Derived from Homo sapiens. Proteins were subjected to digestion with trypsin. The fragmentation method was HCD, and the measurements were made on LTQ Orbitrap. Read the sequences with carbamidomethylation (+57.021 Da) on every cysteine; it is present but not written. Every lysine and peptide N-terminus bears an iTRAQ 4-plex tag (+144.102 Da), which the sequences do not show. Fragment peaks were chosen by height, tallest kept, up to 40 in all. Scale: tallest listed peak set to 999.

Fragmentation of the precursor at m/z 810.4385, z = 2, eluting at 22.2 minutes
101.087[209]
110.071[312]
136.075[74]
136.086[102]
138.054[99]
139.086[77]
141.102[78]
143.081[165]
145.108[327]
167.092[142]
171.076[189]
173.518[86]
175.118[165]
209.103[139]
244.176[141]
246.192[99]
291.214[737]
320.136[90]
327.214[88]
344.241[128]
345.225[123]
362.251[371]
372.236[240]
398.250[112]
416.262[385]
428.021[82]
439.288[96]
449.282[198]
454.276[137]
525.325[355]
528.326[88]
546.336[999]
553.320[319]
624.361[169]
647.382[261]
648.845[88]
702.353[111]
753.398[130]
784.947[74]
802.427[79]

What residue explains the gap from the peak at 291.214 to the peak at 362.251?
The separation is 71.037, consistent with alanine (A) at residue mass 71.037.

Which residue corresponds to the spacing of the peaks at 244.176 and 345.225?
The peaks are 101.049 apart, matching threonine (T) with residue mass 101.048.

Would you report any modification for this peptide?
Negative.

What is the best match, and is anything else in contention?
VTAHAEGYTPSAK
Match confidence: very high, 99%

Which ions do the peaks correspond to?
546.336 [y4], 291.214 [y1], 416.262 [b3], 362.251 [y2], 525.325 [a4], 145.108 [whole tag], 553.320 [b4], 110.071 [imm(H)], 647.382 [y5], 449.282 [y3], 624.361 [b5], 244.176 [b1], 209.103 [AH internal], 753.398 [b6], 344.241 [y2-H2O], 345.225 [b2], 398.250 [b3-H2O], 528.326 [y4-H2O], 327.214 [b2-H2O], 136.075 [imm(Y)]

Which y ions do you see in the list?
y1, y2, y3, y4 and y5.

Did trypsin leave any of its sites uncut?
Count: 0.

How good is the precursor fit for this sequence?
From the calculated m/z, 810.4352, an error of +4.1 ppm follows.